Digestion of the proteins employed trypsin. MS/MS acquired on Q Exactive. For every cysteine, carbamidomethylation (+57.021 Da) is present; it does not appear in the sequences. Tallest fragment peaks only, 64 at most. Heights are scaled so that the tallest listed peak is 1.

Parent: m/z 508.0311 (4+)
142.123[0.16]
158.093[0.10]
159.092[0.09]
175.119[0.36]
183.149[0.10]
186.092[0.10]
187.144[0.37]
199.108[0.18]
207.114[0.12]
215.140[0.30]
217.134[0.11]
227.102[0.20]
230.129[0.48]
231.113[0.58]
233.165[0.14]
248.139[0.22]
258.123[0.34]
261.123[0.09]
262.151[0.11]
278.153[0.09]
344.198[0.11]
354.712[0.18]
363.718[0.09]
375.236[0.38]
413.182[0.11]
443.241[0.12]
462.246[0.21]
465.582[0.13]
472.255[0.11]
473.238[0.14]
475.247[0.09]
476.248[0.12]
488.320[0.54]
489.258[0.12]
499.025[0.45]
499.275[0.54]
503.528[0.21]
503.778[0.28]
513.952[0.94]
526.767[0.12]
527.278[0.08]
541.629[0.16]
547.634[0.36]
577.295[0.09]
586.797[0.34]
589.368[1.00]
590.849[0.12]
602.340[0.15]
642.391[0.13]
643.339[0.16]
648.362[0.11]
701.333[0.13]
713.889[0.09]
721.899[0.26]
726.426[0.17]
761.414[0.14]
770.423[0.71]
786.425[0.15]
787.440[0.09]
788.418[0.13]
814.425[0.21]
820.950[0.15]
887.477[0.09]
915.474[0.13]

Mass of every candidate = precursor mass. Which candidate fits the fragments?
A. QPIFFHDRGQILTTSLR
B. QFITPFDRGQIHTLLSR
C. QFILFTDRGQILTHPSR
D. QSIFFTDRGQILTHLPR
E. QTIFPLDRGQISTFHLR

Choice B (QFITPFDRGQIHTLLSR). Compare the matched b and y ions: 2 for A, 14 for B, 4 for C, 3 for D and 4 for E.

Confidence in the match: 0.99
Marked peaks: 158.093: y1-17; 175.119: y1; 187.144: internal IT-28; 199.108: internal TP; 215.140: internal IT; 248.139: a2; 258.123: b2-18; 262.151: y2; 354.712: y6-18^2; 363.718: y6^2; 375.236: y3; 472.255: b4-18; 473.238: b4-17; 488.320: y4; 503.528: parent-18^4; 503.778: parent-17^4; 513.952: y13^3; 547.634: y14^3; 586.797: b10-18^2; 589.368: y5; 590.849: y10^2; 643.339: b11-18^2; 648.362: y11^2; 701.333: internal PFDRGQ; 721.899: y12^2; 726.426: y6; 761.414: y13-18^2; 770.423: y13^2; 820.950: y14^2